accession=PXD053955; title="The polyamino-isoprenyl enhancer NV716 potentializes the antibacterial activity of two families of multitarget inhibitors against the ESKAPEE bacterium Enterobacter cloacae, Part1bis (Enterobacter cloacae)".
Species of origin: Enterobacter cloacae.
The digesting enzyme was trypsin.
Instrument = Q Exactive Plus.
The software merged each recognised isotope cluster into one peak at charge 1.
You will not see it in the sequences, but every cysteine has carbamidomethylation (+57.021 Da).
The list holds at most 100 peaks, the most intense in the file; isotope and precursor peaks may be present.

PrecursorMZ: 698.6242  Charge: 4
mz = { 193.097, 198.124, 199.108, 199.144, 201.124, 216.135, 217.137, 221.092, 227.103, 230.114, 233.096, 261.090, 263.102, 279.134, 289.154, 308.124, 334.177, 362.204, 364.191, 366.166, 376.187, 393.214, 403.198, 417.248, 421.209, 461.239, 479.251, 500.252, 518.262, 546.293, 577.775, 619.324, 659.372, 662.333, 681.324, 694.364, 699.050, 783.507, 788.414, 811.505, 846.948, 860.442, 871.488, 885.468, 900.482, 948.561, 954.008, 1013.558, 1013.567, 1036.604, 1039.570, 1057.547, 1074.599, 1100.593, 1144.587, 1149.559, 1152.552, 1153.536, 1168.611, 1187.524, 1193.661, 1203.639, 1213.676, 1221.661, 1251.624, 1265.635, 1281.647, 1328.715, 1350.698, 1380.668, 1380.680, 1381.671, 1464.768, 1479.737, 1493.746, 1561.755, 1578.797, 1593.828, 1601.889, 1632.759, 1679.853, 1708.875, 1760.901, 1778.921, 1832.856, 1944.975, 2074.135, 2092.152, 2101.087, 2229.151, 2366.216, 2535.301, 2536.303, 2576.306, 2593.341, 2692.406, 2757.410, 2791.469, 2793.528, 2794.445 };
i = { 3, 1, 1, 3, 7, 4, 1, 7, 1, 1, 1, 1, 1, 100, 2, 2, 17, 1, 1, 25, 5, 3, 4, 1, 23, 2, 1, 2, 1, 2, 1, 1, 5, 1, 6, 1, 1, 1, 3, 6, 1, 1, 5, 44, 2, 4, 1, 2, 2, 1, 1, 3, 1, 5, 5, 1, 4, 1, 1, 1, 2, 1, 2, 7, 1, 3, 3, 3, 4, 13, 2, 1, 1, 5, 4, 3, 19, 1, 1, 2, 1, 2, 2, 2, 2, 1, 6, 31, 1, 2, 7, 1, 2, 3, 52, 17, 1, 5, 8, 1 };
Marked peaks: 417.25: y3; 546.29: y4; 659.37: y5; 788.41: y6; 885.47: y7; 1013.56: y8; 1100.59: y9; 1213.68: y10; 1328.72: y11; 1944.98: y16; 2101.09: y17; 2229.15: y18; 2366.22: y19; 2536.30: y21; 2593.34: y22; 2692.41: y23; 199.14: b2; 1350.70: b12; 1578.80: b14; 1778.92: b16; 954.01: b17^2; 2576.31: y22-NH3; 1561.76: b14-NH3; 1760.90: b16-H2O; 694.36: precursor-NH3^4; 2791.47: precursor
Best candidate: VVGGLHQRPEYNIDISKPELELER (very strong, 99%)
Molecular formula: C123H199N35O39 | Mass error: +0.4 ppm | Intensity explained: 34% | Cleavages seen: 17 of 23 | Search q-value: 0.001 | Order taken from the database: G4-L5, P9-N12, L22-R24